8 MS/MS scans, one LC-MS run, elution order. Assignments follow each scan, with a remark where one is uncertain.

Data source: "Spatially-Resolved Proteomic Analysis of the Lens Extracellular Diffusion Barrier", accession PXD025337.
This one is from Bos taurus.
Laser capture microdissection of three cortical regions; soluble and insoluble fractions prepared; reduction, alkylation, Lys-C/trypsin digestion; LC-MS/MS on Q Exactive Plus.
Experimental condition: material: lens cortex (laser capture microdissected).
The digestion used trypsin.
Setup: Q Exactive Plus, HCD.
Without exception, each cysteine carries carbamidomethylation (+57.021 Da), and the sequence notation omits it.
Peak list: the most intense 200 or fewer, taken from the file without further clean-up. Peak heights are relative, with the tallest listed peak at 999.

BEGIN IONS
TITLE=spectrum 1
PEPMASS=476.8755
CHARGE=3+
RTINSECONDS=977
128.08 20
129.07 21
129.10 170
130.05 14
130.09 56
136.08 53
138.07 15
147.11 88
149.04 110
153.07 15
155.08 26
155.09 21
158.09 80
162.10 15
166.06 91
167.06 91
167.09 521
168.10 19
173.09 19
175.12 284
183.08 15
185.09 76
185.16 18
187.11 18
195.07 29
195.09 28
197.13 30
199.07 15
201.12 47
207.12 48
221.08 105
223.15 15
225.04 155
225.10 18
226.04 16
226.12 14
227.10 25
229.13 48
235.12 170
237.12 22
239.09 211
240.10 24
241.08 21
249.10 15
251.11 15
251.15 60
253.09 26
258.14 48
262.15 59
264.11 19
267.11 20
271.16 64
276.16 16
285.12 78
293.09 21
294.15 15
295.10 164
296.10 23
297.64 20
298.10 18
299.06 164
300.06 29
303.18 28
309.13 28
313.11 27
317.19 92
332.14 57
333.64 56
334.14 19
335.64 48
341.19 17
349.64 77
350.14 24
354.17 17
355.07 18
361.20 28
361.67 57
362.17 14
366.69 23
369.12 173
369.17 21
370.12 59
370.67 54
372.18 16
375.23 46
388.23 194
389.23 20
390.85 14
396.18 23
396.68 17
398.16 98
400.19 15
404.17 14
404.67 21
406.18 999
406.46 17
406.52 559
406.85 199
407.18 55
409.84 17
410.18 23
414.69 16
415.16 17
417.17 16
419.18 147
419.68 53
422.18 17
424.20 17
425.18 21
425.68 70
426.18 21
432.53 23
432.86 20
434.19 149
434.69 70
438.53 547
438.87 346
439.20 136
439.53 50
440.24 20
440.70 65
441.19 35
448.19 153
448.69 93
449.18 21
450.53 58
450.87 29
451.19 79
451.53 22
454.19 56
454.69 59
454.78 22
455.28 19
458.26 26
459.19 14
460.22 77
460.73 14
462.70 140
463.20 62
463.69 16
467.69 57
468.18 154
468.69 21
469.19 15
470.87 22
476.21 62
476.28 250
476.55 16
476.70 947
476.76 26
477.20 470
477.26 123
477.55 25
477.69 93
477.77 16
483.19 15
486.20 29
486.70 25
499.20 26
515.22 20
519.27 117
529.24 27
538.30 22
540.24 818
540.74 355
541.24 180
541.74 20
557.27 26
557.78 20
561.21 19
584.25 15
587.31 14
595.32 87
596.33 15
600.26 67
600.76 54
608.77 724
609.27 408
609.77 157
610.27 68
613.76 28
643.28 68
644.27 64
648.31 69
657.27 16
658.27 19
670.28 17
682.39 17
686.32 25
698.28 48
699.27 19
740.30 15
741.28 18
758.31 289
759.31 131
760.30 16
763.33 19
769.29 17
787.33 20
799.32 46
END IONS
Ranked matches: {"DPHCRDEMAAAR": "99%"}
Molecular formula: C55H89N21O20S2
Error: +0.9 ppm
Matched intensity: 43%
Neutral mass: 1427.605 Da
Order not shown by the fragments: none
Peaks accounted for: {"158.09": "y(1)-NH3", "175.12": "y(1)", "185.09": "a(2)", "195.07": "b(2)-H2O", "229.13": "y(2)-NH3", "317.19": "y(3)", "332.14": "b(3)-H2O", "333.64": "b(5)++", "334.14": "b(5)++ isotope", "388.23": "y(4)", "389.23": "y(4) isotope", "406.18": "y(10)+++", "406.52": "y(10)+++ isotope", "406.85": "y(10)+++ 2nd isotope", "407.18": "y(10)+++ 3rd isotope", "438.53": "y(11)+++", "438.87": "y(11)+++ isotope", "439.20": "y(11)+++ 2nd isotope", "439.53": "y(11)+++ 3rd isotope", "460.22": "y(8)++", "460.73": "y(8)++ isotope", "470.87": "precursor-H2O+++", "519.27": "y(5)", "540.24": "y(9)++", "540.74": "y(9)++ isotope", "541.24": "y(9)++ 2nd isotope", "541.74": "y(9)++ 3rd isotope", "561.21": "internal CRDE", "600.26": "y(10)-NH3++", "600.76": "y(10)-NH3++ isotope", "608.77": "y(10)++", "609.27": "y(10)++ isotope", "609.77": "y(10)++ 2nd isotope", "610.27": "y(10)++ 3rd isotope", "648.31": "y(6)", "763.33": "y(7)"}

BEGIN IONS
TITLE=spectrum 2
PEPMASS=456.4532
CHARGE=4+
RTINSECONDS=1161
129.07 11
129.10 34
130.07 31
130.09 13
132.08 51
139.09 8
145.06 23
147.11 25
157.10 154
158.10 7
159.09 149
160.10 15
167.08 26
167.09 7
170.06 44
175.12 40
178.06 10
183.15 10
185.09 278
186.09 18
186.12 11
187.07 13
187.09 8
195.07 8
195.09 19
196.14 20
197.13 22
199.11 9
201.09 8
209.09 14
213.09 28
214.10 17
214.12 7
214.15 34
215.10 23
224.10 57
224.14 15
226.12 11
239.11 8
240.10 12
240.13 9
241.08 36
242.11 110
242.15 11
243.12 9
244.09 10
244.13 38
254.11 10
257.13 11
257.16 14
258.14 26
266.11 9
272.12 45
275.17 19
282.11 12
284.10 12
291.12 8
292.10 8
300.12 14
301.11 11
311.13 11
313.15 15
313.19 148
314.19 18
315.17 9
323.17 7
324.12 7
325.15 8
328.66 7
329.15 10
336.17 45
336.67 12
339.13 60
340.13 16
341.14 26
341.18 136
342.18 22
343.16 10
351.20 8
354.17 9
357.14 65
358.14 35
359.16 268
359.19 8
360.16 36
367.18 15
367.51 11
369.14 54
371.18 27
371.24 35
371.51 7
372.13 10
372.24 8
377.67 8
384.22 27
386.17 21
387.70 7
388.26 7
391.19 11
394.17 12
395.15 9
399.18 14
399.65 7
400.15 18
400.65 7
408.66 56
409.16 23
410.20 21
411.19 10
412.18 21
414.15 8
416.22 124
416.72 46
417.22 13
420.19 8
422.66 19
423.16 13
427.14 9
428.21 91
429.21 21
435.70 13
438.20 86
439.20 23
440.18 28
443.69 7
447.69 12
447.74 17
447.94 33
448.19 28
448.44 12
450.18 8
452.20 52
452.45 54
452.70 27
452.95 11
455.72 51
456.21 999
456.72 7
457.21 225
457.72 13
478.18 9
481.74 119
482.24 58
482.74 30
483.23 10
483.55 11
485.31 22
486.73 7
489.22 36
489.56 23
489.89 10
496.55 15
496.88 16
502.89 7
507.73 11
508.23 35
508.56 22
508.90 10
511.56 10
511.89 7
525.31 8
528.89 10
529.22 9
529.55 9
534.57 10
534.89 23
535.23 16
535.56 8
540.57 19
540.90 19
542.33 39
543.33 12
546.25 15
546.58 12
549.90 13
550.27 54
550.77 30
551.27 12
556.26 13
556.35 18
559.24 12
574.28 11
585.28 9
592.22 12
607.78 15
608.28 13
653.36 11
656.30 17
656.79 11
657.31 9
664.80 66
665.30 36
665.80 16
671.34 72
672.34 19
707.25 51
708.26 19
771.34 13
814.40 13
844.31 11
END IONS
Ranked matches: {"WNGHNDHMGSCRPVR": "98%"}
Molecular formula: C74H111N29O22S2
Error: -3.4 ppm
Matched intensity: 22%
Source protein: Gamma-crystallin N (CRYGN, A0AAA9SAW0)
Taxon: Bos taurus
Neutral mass: 1821.784 Da
Order not shown by the fragments: S10-R12, P13-V14
Peaks accounted for: {"159.09": "imm. W", "160.10": "imm. W isotope", "175.12": "y(1)", "186.12": "y(3)++", "257.16": "y(2)-NH3", "284.10": "b(2)-NH3", "367.18": "y(9)+++", "367.51": "y(9)+++ isotope", "371.24": "y(3)", "372.24": "y(3) isotope", "387.70": "y(6)++", "416.22": "y(7)++", "416.72": "y(7)++ isotope", "417.22": "y(7)++ 2nd isotope", "422.66": "b(7)-NH3++", "423.16": "b(7)-NH3++ isotope", "452.20": "precursor-NH3++++", "452.45": "precursor-NH3++++ isotope", "452.70": "precursor-NH3++++ 2nd isotope", "452.95": "precursor-NH3++++ 3rd isotope", "478.18": "b(4)-NH3", "481.74": "y(8)++", "482.24": "y(8)++ isotope", "482.74": "y(8)++ 2nd isotope", "489.22": "y(12)+++", "489.56": "y(12)+++ isotope", "489.89": "y(12)+++ 2nd isotope", "508.23": "y(13)+++", "508.56": "y(13)+++ isotope", "508.90": "y(13)+++ 2nd isotope", "546.25": "y(14)+++", "546.58": "y(14)+++ isotope", "550.27": "y(9)++", "550.77": "y(9)++ isotope", "551.27": "y(9)++ 2nd isotope", "592.22": "b(5)-NH3", "607.78": "y(10)++", "608.28": "y(10)++ isotope", "664.80": "y(11)++", "665.30": "y(11)++ isotope", "665.80": "y(11)++ 2nd isotope", "707.25": "b(6)-NH3", "708.26": "b(6)-NH3 isotope", "814.40": "y(7)-NH3", "844.31": "b(7)-NH3"}

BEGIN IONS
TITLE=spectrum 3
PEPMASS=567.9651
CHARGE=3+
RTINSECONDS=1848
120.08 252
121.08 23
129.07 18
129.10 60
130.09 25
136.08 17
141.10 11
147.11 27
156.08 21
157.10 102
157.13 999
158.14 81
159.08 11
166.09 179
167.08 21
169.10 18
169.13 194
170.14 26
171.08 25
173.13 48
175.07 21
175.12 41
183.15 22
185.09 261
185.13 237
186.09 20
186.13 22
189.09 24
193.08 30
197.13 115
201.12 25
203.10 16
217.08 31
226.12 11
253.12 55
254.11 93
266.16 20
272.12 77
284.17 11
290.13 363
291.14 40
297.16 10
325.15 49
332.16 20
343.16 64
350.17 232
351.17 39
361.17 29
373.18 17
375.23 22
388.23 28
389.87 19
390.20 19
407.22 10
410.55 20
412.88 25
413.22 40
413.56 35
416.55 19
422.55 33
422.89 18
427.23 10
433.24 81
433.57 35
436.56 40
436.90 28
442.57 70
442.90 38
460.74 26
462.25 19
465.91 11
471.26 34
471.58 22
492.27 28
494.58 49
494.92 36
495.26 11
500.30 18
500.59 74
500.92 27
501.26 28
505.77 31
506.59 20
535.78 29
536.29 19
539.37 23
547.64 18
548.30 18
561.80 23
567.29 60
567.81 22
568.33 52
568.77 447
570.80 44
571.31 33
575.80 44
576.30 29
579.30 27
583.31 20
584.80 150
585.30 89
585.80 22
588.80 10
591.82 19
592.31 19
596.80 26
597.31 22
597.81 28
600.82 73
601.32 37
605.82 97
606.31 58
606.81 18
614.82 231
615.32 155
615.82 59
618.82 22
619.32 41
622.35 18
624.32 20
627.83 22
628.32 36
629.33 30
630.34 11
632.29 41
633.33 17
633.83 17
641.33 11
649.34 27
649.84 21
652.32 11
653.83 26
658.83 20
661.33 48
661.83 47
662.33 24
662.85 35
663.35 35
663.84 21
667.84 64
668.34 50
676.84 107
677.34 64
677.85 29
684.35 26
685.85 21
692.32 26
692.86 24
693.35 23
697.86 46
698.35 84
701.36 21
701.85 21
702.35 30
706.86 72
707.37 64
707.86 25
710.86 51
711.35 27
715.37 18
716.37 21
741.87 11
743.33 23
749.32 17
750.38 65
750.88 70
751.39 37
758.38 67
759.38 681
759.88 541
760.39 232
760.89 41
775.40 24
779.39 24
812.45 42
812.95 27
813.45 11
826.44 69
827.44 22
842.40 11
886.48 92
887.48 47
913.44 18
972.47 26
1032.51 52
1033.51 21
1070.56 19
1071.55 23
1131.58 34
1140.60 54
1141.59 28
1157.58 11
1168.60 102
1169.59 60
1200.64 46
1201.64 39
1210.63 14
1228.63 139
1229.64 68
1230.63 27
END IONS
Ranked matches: none found
Neutral mass: 1700.873 Da

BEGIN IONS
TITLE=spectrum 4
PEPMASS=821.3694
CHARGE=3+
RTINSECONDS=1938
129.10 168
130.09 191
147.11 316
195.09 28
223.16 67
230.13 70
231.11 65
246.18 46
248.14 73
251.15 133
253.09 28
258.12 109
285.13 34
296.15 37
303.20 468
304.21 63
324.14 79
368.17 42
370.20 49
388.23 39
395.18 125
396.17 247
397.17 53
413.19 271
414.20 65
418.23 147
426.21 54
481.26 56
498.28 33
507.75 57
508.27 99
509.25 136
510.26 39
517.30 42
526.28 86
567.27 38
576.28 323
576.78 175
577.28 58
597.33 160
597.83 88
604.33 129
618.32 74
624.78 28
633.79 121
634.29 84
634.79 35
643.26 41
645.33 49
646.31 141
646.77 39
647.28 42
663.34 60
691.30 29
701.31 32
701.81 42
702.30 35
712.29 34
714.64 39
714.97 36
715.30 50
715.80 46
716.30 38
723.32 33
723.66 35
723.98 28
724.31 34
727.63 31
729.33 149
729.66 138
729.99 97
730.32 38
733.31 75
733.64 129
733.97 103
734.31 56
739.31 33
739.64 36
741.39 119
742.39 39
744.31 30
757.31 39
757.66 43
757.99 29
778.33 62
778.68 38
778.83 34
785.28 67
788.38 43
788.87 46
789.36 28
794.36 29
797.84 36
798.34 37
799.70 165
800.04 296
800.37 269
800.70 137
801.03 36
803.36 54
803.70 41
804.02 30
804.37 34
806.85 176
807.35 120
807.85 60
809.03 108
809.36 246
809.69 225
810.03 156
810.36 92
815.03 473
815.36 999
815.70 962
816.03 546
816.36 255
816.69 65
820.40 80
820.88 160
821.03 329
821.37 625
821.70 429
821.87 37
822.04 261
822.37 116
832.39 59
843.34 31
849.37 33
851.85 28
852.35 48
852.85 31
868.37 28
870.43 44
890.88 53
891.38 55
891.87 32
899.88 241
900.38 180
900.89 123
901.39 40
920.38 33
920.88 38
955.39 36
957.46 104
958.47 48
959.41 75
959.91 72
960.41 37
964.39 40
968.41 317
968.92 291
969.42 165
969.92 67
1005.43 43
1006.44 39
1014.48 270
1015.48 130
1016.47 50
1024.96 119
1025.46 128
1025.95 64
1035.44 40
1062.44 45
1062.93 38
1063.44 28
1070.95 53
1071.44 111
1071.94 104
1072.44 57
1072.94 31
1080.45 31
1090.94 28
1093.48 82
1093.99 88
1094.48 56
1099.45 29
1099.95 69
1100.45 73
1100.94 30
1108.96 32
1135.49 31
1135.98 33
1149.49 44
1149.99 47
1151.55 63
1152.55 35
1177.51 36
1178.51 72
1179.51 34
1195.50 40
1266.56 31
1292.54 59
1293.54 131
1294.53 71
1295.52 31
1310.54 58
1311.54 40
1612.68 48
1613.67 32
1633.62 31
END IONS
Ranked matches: unknown
Neutral mass: 2461.086 Da
Several fragments fit a peptide of similar m/z: QFHLHWGSSDDHGSEHSVDGVK [z=3] - y(1) 147.11, y(2) 246.18, y(3) 303.20, b(3) 413.19, y(4) 418.23, y(5) 517.30, b(4) 526.28, y(6) 604.33, b(5) 663.34, y(7) 741.39, y(8) 870.43, y(9) 957.46, y(10) 1014.48, y(11) 1151.55, y(16) 1612.68

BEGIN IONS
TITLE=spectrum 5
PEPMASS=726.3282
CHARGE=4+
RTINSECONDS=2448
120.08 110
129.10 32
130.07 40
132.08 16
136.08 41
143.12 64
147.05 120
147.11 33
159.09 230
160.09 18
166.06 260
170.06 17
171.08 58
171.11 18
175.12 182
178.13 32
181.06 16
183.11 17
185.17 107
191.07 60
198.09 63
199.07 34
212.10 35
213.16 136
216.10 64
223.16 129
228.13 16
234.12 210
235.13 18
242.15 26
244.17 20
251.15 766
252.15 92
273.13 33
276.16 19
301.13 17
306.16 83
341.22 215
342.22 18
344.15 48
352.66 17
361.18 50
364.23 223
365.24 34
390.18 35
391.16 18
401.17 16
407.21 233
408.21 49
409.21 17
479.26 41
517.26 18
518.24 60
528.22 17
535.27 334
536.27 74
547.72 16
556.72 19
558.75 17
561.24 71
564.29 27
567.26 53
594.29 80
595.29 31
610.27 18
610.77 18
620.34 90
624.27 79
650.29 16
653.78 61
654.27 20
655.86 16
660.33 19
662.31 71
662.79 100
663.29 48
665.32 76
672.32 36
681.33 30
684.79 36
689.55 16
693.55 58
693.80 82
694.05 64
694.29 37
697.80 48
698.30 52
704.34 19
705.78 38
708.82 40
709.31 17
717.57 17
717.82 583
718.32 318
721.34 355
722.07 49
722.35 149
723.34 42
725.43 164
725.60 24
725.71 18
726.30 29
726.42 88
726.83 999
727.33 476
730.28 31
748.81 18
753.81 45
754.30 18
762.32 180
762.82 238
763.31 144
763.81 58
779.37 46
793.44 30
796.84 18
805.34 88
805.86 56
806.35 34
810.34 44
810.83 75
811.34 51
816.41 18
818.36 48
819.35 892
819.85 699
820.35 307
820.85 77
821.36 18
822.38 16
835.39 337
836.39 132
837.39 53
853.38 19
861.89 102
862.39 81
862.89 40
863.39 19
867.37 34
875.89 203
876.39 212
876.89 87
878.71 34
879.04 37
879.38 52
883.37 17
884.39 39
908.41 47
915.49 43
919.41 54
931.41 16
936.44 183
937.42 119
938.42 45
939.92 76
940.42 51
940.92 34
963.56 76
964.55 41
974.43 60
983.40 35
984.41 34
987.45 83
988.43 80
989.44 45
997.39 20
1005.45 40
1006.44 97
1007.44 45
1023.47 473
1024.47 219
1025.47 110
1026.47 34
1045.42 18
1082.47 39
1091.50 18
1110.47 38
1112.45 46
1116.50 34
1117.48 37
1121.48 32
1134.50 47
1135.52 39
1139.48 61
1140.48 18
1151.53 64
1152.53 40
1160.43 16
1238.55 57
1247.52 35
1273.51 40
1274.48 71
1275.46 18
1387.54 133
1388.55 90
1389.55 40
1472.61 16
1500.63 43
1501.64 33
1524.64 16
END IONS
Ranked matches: no peptide assigned
Neutral mass: 2901.284 Da

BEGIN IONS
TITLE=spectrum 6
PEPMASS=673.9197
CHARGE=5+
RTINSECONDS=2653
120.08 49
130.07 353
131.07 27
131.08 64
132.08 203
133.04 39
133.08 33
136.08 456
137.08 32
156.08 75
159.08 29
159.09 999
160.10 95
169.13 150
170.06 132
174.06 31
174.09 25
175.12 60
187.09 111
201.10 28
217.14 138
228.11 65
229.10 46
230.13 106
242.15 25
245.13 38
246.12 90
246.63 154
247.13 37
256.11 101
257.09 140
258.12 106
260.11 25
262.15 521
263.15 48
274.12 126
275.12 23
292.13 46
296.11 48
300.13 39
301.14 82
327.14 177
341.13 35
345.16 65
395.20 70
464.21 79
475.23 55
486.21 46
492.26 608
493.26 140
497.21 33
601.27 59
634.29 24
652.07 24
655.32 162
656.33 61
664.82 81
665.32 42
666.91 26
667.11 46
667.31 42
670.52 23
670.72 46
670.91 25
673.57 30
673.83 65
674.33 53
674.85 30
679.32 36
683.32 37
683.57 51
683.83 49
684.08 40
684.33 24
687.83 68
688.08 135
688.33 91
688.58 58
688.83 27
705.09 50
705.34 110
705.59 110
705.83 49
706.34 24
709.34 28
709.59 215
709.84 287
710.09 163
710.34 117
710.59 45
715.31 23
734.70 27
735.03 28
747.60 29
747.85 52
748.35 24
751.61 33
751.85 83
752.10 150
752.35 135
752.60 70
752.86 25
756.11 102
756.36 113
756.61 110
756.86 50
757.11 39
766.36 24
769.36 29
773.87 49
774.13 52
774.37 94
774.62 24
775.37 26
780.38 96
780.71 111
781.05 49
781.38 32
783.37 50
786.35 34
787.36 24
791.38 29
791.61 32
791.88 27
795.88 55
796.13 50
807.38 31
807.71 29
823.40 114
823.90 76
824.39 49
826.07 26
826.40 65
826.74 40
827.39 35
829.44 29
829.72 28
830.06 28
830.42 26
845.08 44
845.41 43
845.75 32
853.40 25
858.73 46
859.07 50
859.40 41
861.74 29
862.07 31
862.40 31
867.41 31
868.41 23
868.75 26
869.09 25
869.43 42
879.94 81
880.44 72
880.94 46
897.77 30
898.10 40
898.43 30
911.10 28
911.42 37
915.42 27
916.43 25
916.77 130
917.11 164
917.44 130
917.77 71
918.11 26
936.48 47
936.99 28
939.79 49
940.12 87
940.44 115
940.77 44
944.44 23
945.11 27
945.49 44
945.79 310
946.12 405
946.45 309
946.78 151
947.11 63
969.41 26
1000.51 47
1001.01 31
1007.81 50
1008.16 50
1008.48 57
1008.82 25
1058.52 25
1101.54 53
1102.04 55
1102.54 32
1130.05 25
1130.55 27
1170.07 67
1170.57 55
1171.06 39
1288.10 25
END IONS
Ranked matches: {"WSAWSGSAGHHSDQLLSFRPVLCANHSDSR": "99%"}
Molecular formula: C145H213N47O45S
Error: +2.3 ppm
Matched intensity: 41%
Source protein: Beta-crystallin A2 (CRYBA2, P26444)
Taxon: Bos taurus
Neutral mass: 3364.562 Da
Order not shown by the fragments: W1-S2, S7-A8, S12-D13, S17-C23, S27-D28
Peaks accounted for: {"120.08": "imm. F", "133.04": "imm. C(cam)", "159.09": "imm. W", "160.10": "imm. W isotope", "175.12": "y(1)", "246.12": "a(2)", "256.11": "b(2)-H2O", "262.15": "y(2)", "263.15": "y(2) isotope", "274.12": "b(2)", "275.12": "b(2) isotope", "292.13": "y(5)-H2O++", "301.14": "y(5)++", "327.14": "b(3)-H2O", "345.16": "b(3)", "464.21": "y(4)", "601.27": "y(5)", "655.32": "internal PVLCAN", "656.33": "internal PVLCAN isotope", "670.52": "precursor-NH3^5", "670.72": "precursor-NH3^5 isotope", "670.91": "precursor-NH3^5 2nd isotope", "715.31": "y(6)", "734.70": "y(19)+++", "735.03": "y(19)+++ isotope", "780.38": "y(20)+++", "780.71": "y(20)+++ isotope", "781.05": "y(20)+++ 2nd isotope", "781.38": "y(20)+++ 3rd isotope", "786.35": "y(7)", "787.36": "y(7) isotope", "823.40": "y(14)++", "823.90": "y(14)++ isotope", "824.39": "y(14)++ 2nd isotope", "826.07": "y(21)+++", "826.40": "y(21)+++ isotope", "826.74": "y(21)+++ 2nd isotope", "845.08": "y(22)+++", "845.41": "y(22)+++ isotope", "845.75": "y(22)+++ 2nd isotope", "879.94": "y(15)++", "880.44": "y(15)++ isotope", "880.94": "y(15)++ 2nd isotope", "897.77": "y(24)+++", "916.77": "y(25)+++", "917.11": "y(25)+++ isotope", "917.44": "y(25)+++ 2nd isotope", "917.77": "y(25)+++ 3rd isotope", "936.48": "y(16)++", "936.99": "y(16)++ isotope", "945.79": "y(26)+++", "946.12": "y(26)+++ isotope", "946.45": "y(26)+++ 2nd isotope", "946.78": "y(26)+++ 3rd isotope", "1000.51": "y(17)++", "1001.01": "y(17)++ isotope", "1007.81": "y(27)+++", "1101.54": "y(19)++", "1102.04": "y(19)++ isotope", "1102.54": "y(19)++ 2nd isotope", "1170.07": "y(20)++", "1170.57": "y(20)++ isotope", "1171.06": "y(20)++ 2nd isotope"}

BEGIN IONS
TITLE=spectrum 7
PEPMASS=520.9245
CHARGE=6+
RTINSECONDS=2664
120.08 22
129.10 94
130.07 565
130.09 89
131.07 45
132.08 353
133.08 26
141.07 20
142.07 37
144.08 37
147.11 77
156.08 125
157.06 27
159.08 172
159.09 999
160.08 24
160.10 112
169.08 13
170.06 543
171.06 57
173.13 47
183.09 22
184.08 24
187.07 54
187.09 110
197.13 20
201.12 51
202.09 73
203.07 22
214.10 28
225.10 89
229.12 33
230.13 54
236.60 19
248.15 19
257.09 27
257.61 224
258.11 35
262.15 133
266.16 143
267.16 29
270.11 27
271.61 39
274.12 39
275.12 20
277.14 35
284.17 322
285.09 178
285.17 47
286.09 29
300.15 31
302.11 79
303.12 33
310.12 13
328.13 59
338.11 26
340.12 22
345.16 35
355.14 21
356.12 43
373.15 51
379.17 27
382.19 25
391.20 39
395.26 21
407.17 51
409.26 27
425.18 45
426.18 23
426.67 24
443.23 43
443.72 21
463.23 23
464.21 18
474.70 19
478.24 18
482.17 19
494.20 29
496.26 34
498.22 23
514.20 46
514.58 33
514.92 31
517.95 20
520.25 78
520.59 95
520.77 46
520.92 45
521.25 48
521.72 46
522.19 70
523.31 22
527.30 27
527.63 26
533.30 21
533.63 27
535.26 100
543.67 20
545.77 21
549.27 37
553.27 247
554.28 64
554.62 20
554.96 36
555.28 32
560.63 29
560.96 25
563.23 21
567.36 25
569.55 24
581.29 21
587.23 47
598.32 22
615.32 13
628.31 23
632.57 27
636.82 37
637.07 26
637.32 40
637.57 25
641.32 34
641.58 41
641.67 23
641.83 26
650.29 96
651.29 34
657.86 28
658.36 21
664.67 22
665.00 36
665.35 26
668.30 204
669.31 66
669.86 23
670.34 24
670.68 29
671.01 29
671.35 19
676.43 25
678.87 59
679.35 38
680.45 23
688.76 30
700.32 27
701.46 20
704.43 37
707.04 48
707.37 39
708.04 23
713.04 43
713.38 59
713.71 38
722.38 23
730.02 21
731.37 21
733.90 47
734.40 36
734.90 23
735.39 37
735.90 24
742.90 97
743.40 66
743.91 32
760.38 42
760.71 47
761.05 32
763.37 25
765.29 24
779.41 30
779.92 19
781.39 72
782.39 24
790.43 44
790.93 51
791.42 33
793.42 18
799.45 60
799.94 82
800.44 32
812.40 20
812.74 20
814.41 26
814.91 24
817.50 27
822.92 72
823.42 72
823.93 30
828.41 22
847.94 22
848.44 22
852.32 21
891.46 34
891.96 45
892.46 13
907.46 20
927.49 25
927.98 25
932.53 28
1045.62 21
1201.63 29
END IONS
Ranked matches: {"WDAWSNSHHSDSLLSLRPLHIDGPDHK": "90%"}
Molecular formula: C138H202N42O42
Error: +2.3 ppm
Matched intensity: 38%
Source protein: Beta-crystallin B3 (CRYBB3, P19141)
Taxon: Bos taurus
Neutral mass: 3119.503 Da
Order not shown by the fragments: W1-D2, W4-H8, H9-L13, S15-H20, P24-D25
Peaks accounted for: {"129.10": "y(1)-H2O", "130.09": "y(1)-NH3", "147.11": "y(1)", "159.09": "imm. W", "160.10": "imm. W isotope", "266.16": "y(2)-H2O", "267.16": "y(2)-H2O isotope", "270.11": "internal DGP", "274.12": "a(2)", "277.14": "y(5)++", "284.17": "y(2)", "285.17": "y(2) isotope", "302.11": "b(2)", "303.12": "b(2) isotope", "340.12": "internal HSD", "345.16": "a(3)", "355.14": "b(3)-H2O", "373.15": "b(3)", "382.19": "y(7)-H2O++", "391.20": "y(7)++", "407.17": "internal GPDH", "478.24": "y(4)-H2O", "496.26": "y(4)", "520.92": "precursor^6", "533.30": "y(14)+++", "533.63": "y(14)+++ isotope", "535.26": "y(5)-H2O", "553.27": "y(5)", "554.28": "y(5) isotope", "555.28": "y(5) 2nd isotope", "650.29": "y(6)-H2O", "651.29": "y(6)-H2O isotope", "668.30": "y(6)", "669.31": "y(6) isotope", "713.04": "y(19)+++", "713.38": "y(19)+++ isotope", "713.71": "y(19)+++ 2nd isotope", "733.90": "y(13)-H2O++", "734.40": "y(13)-H2O++ isotope", "734.90": "y(13)-H2O++ 2nd isotope", "735.39": "y(13)-H2O++ 3rd isotope", "742.90": "y(13)++", "743.40": "y(13)++ isotope", "743.91": "y(13)++ 2nd isotope", "763.37": "y(7)-H2O", "781.39": "y(7)", "782.39": "y(7) isotope", "790.43": "y(14)-H2O++", "790.93": "y(14)-NH3++", "799.45": "y(14)++", "799.94": "y(14)++ isotope", "800.44": "y(14)++ 2nd isotope"}

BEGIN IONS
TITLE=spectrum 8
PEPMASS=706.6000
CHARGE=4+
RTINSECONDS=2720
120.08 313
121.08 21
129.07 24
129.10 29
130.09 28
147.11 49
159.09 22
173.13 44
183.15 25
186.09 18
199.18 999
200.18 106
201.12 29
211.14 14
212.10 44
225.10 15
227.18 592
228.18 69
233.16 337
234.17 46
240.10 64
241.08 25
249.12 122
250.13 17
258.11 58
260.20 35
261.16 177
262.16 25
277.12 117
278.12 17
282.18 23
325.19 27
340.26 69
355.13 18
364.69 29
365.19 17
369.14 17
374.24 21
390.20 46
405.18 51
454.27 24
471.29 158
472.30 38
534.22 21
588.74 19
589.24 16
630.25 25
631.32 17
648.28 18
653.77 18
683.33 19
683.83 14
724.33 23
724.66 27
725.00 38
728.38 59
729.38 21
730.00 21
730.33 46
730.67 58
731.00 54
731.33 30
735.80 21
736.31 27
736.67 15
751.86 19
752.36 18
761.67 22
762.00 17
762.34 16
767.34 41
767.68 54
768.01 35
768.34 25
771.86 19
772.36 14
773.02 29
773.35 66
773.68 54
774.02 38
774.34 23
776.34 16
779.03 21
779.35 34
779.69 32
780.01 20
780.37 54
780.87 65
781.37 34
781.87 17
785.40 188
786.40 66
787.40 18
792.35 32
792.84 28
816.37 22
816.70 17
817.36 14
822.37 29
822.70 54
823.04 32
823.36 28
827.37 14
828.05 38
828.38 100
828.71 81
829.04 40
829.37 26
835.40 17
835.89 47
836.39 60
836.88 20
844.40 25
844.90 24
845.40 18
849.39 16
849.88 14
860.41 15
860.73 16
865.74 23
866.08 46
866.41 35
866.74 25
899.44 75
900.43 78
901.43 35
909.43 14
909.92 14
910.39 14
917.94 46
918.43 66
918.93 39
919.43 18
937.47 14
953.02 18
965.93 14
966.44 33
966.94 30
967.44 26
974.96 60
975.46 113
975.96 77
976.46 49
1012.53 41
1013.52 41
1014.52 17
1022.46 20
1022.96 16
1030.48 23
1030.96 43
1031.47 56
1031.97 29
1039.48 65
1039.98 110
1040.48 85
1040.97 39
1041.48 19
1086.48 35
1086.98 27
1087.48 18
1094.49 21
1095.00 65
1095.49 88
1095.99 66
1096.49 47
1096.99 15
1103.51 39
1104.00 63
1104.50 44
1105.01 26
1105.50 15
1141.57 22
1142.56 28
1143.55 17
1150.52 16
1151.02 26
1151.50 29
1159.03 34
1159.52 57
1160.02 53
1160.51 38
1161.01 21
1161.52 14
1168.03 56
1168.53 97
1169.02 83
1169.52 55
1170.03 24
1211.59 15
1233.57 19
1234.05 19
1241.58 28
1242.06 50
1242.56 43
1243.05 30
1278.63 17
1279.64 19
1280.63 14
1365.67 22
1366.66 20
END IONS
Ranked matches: no peptide assigned
Neutral mass: 2822.371 Da
Several fragments fit a peptide of similar m/z: IIIFEQENFQGHSHELNGPCPNLK [z=4] - y(1) 147.11, b(2) 227.18, y(2) 260.20, b(3) 340.26, y(3) 374.24, y(4) 471.29, y(5) 631.32, y(6) 728.38, y(7) 785.40, y(8) 899.44, y(10) 1141.57, y(11) 1278.63